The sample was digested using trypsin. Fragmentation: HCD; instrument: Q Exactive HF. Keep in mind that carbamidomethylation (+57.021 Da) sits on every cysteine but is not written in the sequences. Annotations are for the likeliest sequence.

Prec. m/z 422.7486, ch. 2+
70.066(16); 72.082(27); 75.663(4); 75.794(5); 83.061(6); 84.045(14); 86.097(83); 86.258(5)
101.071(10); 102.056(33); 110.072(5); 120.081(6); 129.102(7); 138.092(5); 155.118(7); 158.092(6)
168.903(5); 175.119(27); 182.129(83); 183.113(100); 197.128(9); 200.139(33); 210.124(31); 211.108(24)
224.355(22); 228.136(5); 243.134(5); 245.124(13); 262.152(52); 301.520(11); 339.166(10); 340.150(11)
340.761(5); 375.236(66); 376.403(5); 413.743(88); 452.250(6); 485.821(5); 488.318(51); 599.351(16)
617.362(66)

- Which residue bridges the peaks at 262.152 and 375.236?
  Difference 113.084, in line with leucine or isoleucine (L/I) (residue mass 113.084).

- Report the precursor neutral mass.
  First m/z − 1.00728, then × 2: 843.483 Da.

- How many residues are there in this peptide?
  7 residues.

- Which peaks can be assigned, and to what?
  72.082 immonium V | 84.045 immonium E-H2O | 86.097 immonium L/I | 101.071 a1 | 102.056 immonium E | 158.092 y1-NH3 | 175.119 y1 | 200.139 a2 | 210.124 b2-H2O | 211.108 b2-NH3 | 228.136 b2 | 243.134 internal EL | 245.124 y2-NH3 | 262.152 y2 | 339.166 b3-H2O | 340.150 b3-NH3 | 375.236 y3 | 413.743 precursor-H2O++ | 452.250 b4-H2O | 488.318 y4 | 599.351 y5-H2O | 617.362 y5

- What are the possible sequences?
  QVELLSR (high, 99%)

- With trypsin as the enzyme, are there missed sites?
  None present.

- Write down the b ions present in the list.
  b2.

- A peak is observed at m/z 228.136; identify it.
  The ion b2 gives the peak at m/z 228.136; it corresponds to the first 2 residues (QV), charge 1+.

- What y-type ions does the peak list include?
  y1, y2, y3, y4 and y5.